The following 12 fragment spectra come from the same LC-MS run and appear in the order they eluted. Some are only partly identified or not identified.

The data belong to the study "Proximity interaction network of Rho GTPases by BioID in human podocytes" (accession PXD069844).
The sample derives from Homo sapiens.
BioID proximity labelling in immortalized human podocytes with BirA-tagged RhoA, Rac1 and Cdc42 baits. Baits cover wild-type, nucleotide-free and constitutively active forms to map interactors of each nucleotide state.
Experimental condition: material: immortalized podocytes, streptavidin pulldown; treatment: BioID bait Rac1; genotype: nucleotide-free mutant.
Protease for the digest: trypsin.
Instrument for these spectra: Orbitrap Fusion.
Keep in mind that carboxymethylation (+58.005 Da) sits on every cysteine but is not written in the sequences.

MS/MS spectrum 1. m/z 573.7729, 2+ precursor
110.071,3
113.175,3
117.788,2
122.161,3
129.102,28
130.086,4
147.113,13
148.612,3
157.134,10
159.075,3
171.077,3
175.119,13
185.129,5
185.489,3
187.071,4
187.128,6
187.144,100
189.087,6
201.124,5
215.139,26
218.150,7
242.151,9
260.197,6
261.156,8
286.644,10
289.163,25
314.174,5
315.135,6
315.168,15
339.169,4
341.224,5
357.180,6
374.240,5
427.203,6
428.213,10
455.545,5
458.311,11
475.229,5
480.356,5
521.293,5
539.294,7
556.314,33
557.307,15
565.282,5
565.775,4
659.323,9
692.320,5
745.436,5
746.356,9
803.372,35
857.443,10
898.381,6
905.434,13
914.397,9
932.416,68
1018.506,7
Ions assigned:
y1	175.119
int(EG)	187.071
a2	187.144
b2	215.139
y5++	286.644
y2	289.163
y4	475.229
y6	659.323
y7	746.356
y8	803.372
y9-H2O	914.397
y9	932.416
Ranked matches: {"TIEGSSPADNR": "99%"}
Modifications: none
Elemental formula: C45H75N15O20
Calculated mass: 1145.5313 Da
Mass error: -0.0 ppm
Protein match: Phosphatidylinositol-3,5-bisphosphate 3-phosphatase MTMR6 (MTMR6, Q9Y217)

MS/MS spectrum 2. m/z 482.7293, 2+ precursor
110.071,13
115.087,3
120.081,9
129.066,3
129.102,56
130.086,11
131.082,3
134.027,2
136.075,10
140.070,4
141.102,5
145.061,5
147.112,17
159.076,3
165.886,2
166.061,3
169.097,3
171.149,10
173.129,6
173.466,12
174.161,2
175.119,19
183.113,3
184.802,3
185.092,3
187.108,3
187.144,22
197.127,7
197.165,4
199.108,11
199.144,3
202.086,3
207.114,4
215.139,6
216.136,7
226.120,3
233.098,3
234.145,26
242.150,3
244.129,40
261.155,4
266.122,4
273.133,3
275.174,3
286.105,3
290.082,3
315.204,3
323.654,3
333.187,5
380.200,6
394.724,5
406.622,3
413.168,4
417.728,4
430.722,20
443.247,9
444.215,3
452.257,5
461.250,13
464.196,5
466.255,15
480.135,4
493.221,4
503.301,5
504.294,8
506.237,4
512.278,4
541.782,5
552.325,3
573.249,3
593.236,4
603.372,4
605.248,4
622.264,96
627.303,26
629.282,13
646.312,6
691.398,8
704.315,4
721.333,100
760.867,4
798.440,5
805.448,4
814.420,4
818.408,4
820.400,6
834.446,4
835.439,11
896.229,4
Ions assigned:
b2	145.061
y1	175.119
a3	216.136
b3-H2O	226.120
b3	244.129
y3	333.187
y4-NH3	444.215
y4	461.250
y5	622.264
y6-NH3	704.315
y6	721.333
y7	820.400
Ranked matches: {"SGVVCQTGR": "99%"}
Modifications: only the fixed ones
Elemental formula: C37H65N13O15S
Calculated mass: 963.4444 Da
Mass error: -0.3 ppm
Protein match: CUB domain-containing protein 1 (CDCP1, Q9H5V8)

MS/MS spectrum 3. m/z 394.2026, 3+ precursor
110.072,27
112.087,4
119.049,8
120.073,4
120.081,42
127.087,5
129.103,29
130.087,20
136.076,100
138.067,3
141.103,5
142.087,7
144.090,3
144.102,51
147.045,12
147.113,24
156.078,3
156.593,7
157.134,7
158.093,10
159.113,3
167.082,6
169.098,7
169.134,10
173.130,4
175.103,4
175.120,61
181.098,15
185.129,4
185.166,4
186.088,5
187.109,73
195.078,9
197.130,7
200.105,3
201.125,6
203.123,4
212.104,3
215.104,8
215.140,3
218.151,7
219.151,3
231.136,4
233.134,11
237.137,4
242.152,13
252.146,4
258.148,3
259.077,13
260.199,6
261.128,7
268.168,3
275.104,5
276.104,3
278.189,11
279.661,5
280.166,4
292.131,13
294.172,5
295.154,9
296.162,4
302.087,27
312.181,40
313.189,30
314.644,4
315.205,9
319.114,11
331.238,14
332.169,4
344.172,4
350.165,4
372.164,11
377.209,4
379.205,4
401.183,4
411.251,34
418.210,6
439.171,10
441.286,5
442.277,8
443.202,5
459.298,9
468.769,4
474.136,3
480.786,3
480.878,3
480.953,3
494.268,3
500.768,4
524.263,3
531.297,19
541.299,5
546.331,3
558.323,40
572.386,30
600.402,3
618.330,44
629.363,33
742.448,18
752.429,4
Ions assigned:
immonium H	110.072
immonium R-NH3	112.087
immonium F	120.081
immonium Y	136.076
y2++	156.593
y1-NH3	158.093
y1	175.120
b2-NH3	275.104
y4++	279.661
b2	292.131
y2-H2O	294.172
y2-NH3	295.154
y2	312.181
int(M[Oxidation]LA)	332.169
y3	411.251
b3	439.171
y8-NH3++	500.768
y4-NH3	541.299
y4	558.323
y5	629.363
y6	742.448
Ranked matches: {"YQM[Oxidation]LAFVHR": "99%"}
Modifications: oxidation on M3
Elemental formula: C54H81N15O13S
Calculated mass: 1179.5859 Da
Mass error: +0.1 ppm
Protein match: ARF GTPase-activating protein GIT2 (GIT2, Q14161)

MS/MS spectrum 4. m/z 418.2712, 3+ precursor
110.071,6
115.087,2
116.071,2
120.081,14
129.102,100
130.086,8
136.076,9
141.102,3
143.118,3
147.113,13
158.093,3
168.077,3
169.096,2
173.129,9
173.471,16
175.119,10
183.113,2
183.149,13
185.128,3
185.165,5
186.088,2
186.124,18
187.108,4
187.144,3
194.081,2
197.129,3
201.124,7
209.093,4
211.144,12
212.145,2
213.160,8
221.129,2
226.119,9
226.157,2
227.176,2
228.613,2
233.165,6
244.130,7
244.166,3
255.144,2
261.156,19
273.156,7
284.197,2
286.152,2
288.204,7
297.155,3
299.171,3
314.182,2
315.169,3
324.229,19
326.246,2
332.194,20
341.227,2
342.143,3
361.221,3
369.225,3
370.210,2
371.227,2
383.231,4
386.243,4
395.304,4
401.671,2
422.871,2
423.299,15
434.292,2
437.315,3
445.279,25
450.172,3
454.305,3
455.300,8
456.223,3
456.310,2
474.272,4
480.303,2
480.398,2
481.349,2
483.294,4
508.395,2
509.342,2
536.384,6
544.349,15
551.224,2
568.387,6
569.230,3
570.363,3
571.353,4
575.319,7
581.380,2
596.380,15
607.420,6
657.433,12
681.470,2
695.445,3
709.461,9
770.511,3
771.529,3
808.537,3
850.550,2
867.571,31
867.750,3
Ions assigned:
y1-H2O	129.102
y1-NH3	130.086
y1	147.113
a2	173.129
b2-H2O	183.113
b2	201.124
y2-NH3	244.130
y2	261.156
int(SGK)	273.156
int(VLA)	284.197
int(LAN)	299.171
y3-H2O	314.182
y3-NH3	315.169
int(PIL)	324.229
int(ILV)	326.246
y3	332.194
int(SGKP)	370.210
b4	386.243
int(PILV)	423.299
y8++	434.292
y4	445.279
a5	455.300
b5	483.294
int(PILVL)	536.384
y5	544.349
a6	568.387
y11++	570.363
b6	596.380
int(PILVLA)	607.420
y6	657.433
a7	681.470
b7	709.461
y7	770.511
b8	808.537
y8-NH3	850.550
y8	867.571
Ranked matches: {"ISGKPILVLANK": "99%"}
Modifications: none
Elemental formula: C58H105N15O15
Calculated mass: 1251.7915 Da
Mass error: +0.2 ppm
Protein match: ADP-ribosylation factor-like protein 13B (ARL13B, Q3SXY8)

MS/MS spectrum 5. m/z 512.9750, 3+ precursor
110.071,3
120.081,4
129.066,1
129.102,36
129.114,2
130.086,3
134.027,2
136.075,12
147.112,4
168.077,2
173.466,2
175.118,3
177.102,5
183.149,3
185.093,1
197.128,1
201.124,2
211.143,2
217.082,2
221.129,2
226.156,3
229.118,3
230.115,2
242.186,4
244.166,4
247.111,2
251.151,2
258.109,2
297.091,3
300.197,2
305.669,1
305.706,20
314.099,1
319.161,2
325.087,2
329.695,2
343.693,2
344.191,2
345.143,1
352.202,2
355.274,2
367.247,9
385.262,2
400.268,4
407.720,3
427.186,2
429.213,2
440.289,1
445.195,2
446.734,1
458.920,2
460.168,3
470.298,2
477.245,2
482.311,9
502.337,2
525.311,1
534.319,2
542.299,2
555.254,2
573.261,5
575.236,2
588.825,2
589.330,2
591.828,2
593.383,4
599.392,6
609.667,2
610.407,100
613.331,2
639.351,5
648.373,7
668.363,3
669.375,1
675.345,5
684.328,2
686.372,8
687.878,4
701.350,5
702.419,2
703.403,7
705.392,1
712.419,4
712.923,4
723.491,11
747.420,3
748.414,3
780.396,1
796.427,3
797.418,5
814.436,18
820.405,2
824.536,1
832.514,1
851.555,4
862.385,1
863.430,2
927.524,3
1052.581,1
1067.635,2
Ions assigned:
y1-H2O	129.102
immonium R	129.114
y1-NH3	130.086
y1	147.112
int(LP-CO)	183.149
int(LD-CO)	201.124
int(LP)	211.143
int(SE)	217.082
y2-H2O	226.156
int(LD)	229.118
int(EQ-CO)	230.115
b2	242.186
y2	244.166
int(EQ)	258.109
y5++	305.706
b6++	343.693
int(SEQ)	345.143
b3	355.274
int(PLR)	367.247
y3	400.268
b7++	407.720
int(LDSE)	445.195
int(DSEQ)	460.168
b4	470.298
y9-H2O++	525.311
y9++	534.319
y10++	591.828
y5-NH3	593.383
y5	610.407
y11++	648.373
b6-H2O	668.363
b6	686.372
y12-H2O++	703.403
y12++	712.419
y12++ iso1	712.923
y6	723.491
b7-H2O	796.427
b7-NH3	797.418
b7	814.436
y7	851.555
b8	927.524
y9	1067.635
Ranked matches: {"LKLDSEQLPLRPK": "99%"}
Modifications: none
Elemental formula: C69H121N19O20
Calculated mass: 1535.9035 Da
Mass error: -0.2 ppm
Protein match: CD2-associated protein (CD2AP, Q9Y5K6)

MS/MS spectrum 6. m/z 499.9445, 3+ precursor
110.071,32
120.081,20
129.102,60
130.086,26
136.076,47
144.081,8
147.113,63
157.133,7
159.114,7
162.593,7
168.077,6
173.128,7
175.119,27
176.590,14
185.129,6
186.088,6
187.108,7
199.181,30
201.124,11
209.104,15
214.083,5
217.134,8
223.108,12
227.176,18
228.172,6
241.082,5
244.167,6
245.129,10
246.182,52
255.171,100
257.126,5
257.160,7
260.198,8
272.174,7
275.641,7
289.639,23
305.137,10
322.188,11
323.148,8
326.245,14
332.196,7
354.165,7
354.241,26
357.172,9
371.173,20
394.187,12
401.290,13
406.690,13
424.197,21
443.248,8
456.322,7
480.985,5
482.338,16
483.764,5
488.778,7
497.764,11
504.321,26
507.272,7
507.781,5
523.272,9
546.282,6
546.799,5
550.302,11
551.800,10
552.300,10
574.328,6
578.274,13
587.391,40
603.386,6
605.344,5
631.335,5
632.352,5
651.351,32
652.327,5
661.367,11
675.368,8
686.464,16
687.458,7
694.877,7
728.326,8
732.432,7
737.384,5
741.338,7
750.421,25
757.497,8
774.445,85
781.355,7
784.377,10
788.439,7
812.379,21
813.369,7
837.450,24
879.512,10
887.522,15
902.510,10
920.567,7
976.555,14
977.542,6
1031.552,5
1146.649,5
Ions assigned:
immonium H	110.071
immonium F	120.081
y1-H2O	129.102
y1-NH3	130.086
y1	147.113
b2	209.104
y2	260.198
b3-H2O	305.137
b3	323.148
b4	394.187
y8++	488.778
b9++	497.764
y4	504.321
b10++	546.282
y5	603.386
y6	732.432
y7	879.512
y8	976.555
Ranked matches: {"HANAKPFEVPFLK": "99%"}
Modifications: none
Elemental formula: C72H108N18O17
Calculated mass: 1496.8140 Da
Mass error: -1.5 ppm
Protein match: ADP-sugar pyrophosphatase (NUDT5, Q9UKK9)

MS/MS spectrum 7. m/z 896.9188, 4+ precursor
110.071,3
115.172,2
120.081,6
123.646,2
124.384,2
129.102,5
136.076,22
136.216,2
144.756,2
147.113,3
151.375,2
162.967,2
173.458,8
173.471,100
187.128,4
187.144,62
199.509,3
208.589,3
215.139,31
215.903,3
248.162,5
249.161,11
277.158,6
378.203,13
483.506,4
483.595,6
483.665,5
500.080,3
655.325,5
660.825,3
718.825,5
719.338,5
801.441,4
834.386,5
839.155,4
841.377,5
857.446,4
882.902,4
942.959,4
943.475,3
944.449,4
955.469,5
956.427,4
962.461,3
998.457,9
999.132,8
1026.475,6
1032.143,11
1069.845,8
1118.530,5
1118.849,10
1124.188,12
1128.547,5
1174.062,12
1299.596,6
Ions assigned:
immonium H	110.071
immonium F	120.081
y1-H2O	129.102
immonium Y	136.076
y1	147.113
a2	187.144
b2	215.139
y2	248.162
int(LY-CO)	249.161
int(LY)	277.158
b3	378.203
y5	655.325
y12++	718.825
y7	841.377
y26+++	998.457
b27+++	1026.475
y27+++	1032.143
y28+++	1069.845
y29+++	1124.188
y21++	1174.062
y11	1299.596
Ranked matches: {"TLYLTYCANHPSAVNVLTEHSEELGEFMETK": "90%"}
Modifications: only the fixed ones
Elemental formula: C157H238N38O54S2
Calculated mass: 3583.6487 Da
Mass error: -0.7 ppm
Protein match: Rho guanine nucleotide exchange factor 7 (ARHGEF7, Q14155)

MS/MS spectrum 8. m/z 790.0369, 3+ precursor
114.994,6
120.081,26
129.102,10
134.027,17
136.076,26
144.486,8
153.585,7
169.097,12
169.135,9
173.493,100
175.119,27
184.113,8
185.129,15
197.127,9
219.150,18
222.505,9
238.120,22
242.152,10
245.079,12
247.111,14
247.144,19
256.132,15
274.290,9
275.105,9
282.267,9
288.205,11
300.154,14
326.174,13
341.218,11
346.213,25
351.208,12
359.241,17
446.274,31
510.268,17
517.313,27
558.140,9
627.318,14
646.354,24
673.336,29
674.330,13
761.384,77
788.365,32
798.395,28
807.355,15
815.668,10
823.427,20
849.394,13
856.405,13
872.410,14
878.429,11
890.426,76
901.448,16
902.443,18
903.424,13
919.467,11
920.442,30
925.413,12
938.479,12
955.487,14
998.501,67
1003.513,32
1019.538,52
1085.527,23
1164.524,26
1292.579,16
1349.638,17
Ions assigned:
immonium Y	136.076
y1	175.119
b2	185.129
int(LGA)	242.152
y2	288.205
int(LGAV)	341.218
y3	359.241
y4	446.274
y5	517.313
y6	646.354
y7	761.384
b8	849.394
y8-H2O	872.410
y8	890.426
b9	920.442
y9	1003.513
y10	1164.524
y12	1292.579
Ranked matches: {"LAYTDDLGAVGGACLEDEASALR": "99%"}
Modifications: only the fixed ones
Elemental formula: C99H158N26O39S
Calculated mass: 2367.0900 Da
Mass error: -0.5 ppm
Protein match: WD repeat domain phosphoinositide-interacting protein 2 (WIPI2, Q9Y4P8)
Likely interfering peptide: FVVIQNEDLGPASPLDSTFYR [z=3] - b2 247.144, b3 346.213, y5 673.336, y6 788.365, y7 901.448, y8 998.501, y9 1085.527

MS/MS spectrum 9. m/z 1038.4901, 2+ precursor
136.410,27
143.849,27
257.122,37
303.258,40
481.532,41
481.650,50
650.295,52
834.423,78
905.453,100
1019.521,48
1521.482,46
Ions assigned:
y5	650.295
y7	834.423
y8	905.453
Ranked matches: {"APGQLECETAIAALNSCLR": "60%"}

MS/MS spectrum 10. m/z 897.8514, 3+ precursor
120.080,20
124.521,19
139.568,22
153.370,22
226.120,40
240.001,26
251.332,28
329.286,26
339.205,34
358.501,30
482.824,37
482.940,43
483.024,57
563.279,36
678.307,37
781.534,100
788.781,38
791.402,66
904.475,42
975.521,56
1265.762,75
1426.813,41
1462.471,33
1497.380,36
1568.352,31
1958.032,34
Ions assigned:
int(QP)	226.120
int(PQL)	339.205
y5	563.279
y6	678.307
b7	781.534
y7	791.402
y8	904.475
y9	975.521
b12	1265.762
y13	1426.813
Ranked matches: {"RLLSVVLPTASQPQLLALLDSATER": "90%"}
Modifications: none
Elemental formula: C119H207N33O37
Calculated mass: 2690.5331 Da
Mass error: -0.3 ppm
Protein match: Limbin (EVC2, Q86UK5)

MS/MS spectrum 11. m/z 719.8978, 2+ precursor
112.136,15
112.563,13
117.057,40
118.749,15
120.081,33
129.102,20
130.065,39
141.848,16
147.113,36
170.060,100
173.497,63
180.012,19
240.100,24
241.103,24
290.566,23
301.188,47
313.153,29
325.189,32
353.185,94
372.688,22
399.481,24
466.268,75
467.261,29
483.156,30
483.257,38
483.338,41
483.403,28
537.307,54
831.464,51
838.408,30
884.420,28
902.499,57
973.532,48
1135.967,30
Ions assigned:
y1-H2O	129.102
y1	147.113
b2	240.100
a3	325.189
b3	353.185
b4	466.268
b5	537.307
y8	831.464
y9	902.499
y10	973.532
Ranked matches: {"[Gln->pyro-Glu]-QQILAAISELNAGK": "90%"}
Modifications: cyclisation to pyroglutamate on the N-terminus
Elemental formula: C63H107N17O21
Calculated mass: 1437.7827 Da
Mass error: -1.2 ppm
Protein match: Ankyrin repeat and SAM domain-containing protein 6 (ANKS6, Q68DC2)

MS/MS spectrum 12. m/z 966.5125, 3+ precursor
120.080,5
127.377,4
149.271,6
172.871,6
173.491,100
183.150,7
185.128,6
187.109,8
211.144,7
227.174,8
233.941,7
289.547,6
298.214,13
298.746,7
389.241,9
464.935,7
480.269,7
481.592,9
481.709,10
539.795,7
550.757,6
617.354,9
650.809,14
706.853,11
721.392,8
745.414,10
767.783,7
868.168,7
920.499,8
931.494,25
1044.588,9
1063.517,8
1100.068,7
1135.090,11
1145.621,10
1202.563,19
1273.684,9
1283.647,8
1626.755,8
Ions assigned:
b2	185.128
b3	298.214
y3	389.241
y5	617.354
b13++	706.853
y6	745.414
y7	931.494
y8	1044.588
y9	1145.621
b11	1202.563
y10	1273.684
Ranked matches: {"LAIIHCAGYSDPILVQTLWQDIIEK": "90%"}
Modifications: only the fixed ones
Elemental formula: C133H209N31O39S
Calculated mass: 2896.5045 Da
Mass error: +3.9 ppm
Protein match: Nuclear pore complex protein Nup155 (NUP155, O75694)